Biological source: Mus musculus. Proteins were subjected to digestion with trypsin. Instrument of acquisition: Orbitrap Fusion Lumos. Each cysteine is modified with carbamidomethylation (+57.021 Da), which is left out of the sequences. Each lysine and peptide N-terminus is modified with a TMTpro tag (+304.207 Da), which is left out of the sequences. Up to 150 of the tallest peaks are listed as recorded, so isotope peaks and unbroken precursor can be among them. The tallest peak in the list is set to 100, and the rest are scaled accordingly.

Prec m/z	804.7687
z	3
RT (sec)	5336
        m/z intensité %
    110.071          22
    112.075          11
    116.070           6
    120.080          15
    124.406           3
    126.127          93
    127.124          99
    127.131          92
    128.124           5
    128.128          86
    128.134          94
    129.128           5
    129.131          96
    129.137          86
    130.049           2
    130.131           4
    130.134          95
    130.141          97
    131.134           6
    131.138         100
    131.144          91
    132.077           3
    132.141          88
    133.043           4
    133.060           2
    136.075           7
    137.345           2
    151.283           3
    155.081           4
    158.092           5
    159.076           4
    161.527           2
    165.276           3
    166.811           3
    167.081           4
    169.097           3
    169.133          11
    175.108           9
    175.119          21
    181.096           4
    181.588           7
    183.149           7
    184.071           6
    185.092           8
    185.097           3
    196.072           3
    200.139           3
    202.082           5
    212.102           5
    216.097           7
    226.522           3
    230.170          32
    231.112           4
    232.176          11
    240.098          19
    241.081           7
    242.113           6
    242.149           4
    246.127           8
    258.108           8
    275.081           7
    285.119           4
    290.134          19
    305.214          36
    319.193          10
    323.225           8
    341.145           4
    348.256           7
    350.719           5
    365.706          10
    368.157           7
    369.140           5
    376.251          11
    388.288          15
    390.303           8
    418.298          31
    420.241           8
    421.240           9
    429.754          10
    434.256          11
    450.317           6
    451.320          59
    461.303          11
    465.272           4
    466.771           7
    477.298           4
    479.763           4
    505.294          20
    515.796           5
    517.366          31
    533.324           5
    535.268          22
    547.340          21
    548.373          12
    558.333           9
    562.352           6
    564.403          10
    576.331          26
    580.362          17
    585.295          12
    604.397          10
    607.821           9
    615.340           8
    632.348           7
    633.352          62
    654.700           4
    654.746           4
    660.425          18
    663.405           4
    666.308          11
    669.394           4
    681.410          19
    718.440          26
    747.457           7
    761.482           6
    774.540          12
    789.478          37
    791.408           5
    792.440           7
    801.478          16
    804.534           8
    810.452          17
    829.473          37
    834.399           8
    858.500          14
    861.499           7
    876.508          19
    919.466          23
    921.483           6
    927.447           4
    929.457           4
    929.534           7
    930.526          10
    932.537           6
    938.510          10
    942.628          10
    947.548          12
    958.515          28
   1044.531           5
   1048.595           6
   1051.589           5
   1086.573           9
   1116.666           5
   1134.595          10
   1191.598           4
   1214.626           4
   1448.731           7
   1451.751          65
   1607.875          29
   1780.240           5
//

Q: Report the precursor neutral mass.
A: The m/z less the proton mass (1.00728), all multiplied by 3, is 2411.284 Da.

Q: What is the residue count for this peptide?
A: Residue count: 16.

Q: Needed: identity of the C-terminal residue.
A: K = lysine.

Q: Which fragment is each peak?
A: 451.320 = y1, 580.362 = y2, 681.410 = y3, 810.452 = y4, 938.510 = y5, 1051.589 = y6, 376.251 = b1, 505.294 = b2, 576.331 = b3, 633.352 = b4, 829.473 = b6, 958.515 = b7, 1086.573 = b8, 1214.626 = b9, 562.352 = y2-H2O, 663.405 = y3-H2O, 792.440 = y4-H2O, 921.483 = y5-NH3, 615.340 = b4-H2O, 348.256 = a1, 477.298 = a2, 801.478 = a6, 930.526 = a7, 240.098 = internal-EAG-H2O, 258.108 = internal-EAG, 120.080 = immonium F, 305.214 = cleaved tag, 126.127 = tag reporter, 127.124 = tag reporter, 127.131 = tag reporter, 128.124 = tag reporter, 128.128 = tag reporter, 128.134 = tag reporter, 129.128 = tag reporter, 129.131 = tag reporter, 129.137 = tag reporter, 130.131 = tag reporter, 130.134 = tag reporter, 130.141 = tag reporter, 131.134 = tag reporter, 131.138 = tag reporter, 131.144 = tag reporter, 132.141 = tag reporter

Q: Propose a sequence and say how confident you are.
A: AEAGPVEQQFLQETEK
Reliability: 0.99
Close rivals: nothing close